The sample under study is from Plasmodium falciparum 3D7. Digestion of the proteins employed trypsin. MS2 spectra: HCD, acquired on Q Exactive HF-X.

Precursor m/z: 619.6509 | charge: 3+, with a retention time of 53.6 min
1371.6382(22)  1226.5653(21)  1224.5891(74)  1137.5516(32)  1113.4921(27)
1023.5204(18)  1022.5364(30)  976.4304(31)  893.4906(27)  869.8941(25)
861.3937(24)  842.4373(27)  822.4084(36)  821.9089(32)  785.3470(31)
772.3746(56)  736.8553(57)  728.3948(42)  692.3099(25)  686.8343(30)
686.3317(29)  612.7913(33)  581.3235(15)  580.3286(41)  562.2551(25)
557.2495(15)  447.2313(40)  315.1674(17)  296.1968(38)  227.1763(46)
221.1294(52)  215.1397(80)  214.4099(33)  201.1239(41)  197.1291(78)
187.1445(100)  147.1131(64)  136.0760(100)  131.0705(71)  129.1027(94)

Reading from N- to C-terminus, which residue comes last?
Lysine, i.e. K.

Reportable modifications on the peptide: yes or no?
No reportable modification.

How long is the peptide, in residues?
16 amino acid residues.

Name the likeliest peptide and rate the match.
ITVATFSDEEAIRYNK
Confidence: firm, 99%

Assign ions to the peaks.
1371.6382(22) [unassigned]  1226.5653(21) [unassigned]  1224.5891(74) [y10]  1137.5516(32) [y9]  1113.4921(27) [unassigned]
1023.5204(18) [unassigned]  1022.5364(30) [y8]  976.4304(31) [unassigned]  893.4906(27) [y7]  869.8941(25) [unassigned]
861.3937(24) [unassigned]  842.4373(27) [unassigned]  822.4084(36) [y14^2+ isotope]  821.9089(32) [y14^2+]  785.3470(31) [unassigned]
772.3746(56) [y13^2+]  736.8553(57) [y12^2+]  728.3948(42) [unassigned]  692.3099(25) [unassigned]  686.8343(30) [y11^2+ isotope]
686.3317(29) [y11^2+]  612.7913(33) [unassigned]  581.3235(15) [unassigned]  580.3286(41) [unassigned]  562.2551(25) [unassigned]
557.2495(15) [unassigned]  447.2313(40) [unassigned]  315.1674(17) [unassigned]  296.1968(38) [b3-H2O]  227.1763(46) [unassigned]
221.1294(52) [unassigned]  215.1397(80) [b2]  214.4099(33) [unassigned]  201.1239(41) [internal TV]  197.1291(78) [b2-H2O]
187.1445(100) [a2]  147.1131(64) [y1]  136.0760(100) [Y immonium]  131.0705(71) [unassigned]  129.1027(94) [y1-H2O]

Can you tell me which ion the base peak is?
The peak at m/z 136.0760 belongs to Y immonium, i.e. the immonium ion of tyrosine.

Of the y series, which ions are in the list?
y1, y7, y8, y9, y10, y11, y12, y13 and y14.

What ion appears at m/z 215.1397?
m/z 215.1397 is identified as b2, representing the first 2 residues (IT), charge 1+.

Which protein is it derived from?
Rhoptry protein, putative (PF3D7_0721400, Q8IBN7), residues 88 to 103.